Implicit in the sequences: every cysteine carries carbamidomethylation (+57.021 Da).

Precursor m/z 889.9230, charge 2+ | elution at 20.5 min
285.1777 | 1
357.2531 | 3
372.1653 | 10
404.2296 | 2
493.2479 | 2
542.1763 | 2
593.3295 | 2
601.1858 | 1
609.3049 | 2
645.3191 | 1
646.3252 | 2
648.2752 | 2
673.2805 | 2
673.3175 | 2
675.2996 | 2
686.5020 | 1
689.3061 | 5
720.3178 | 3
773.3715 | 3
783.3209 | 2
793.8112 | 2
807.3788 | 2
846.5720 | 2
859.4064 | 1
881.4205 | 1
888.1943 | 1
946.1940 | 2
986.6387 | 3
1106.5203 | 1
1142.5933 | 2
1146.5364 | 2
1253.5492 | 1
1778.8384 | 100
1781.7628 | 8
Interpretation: AYHPGFPQGHPGEAASR
Conf.: strong, 90%
Next best: none
Modifications: none
Calculated mass: 1777.8285 Da
Precursor error: +1.7 ppm
Backbone bonds with an ion: 4 of 16
From protein: Trypsin-like peptidase (CCNA_00135, A0A0H3C3U5)
Organism: Caulobacter vibrioides
Neutral mass: 1777.831 Da
Stretches of unproven order: A1-H3, P4-F6, P7-Q8, G9-E13, A14-R17
Interpreted peaks:
- y4, 404.2296
- y9, 881.4205
- y11, 1106.5203
- b3, 372.1653
- b6, 673.3175
- y8-NH3, 807.3788
- p, 1778.8384

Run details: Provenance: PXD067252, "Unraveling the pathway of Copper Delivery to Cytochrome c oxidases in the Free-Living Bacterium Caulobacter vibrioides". organism=Caulobacter vibrioides NA1000. The sample: strain: NA1000; material: whole cells. Enzyme used for proteolysis: trypsin. Source instrument: timsTOF Pro.